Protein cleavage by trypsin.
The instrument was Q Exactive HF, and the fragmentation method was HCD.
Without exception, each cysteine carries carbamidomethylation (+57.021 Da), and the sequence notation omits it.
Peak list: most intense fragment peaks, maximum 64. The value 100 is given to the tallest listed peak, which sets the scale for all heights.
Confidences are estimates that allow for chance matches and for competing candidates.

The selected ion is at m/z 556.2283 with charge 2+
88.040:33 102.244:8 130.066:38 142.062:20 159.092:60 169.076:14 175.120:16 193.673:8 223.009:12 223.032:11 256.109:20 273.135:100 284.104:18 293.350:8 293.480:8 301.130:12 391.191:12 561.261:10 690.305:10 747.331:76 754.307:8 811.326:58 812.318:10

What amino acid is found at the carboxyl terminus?
Arginine, i.e. R.

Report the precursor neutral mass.
By the relation M = (m/z − 1.00728) × 2, M is 1110.442 Da.

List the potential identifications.
  NWGEM(ox)SSER: 0.99

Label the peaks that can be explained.
159.092 (immonium W), 175.120 (y1), 273.135 (a2), 284.104 (b2-NH3), 301.130 (b2), 391.191 (y3), 561.261 (y5-CH4SO), 690.305 (y6-CH4SO), 747.331 (y7-CH4SO), 754.307 (y6), 811.326 (y7)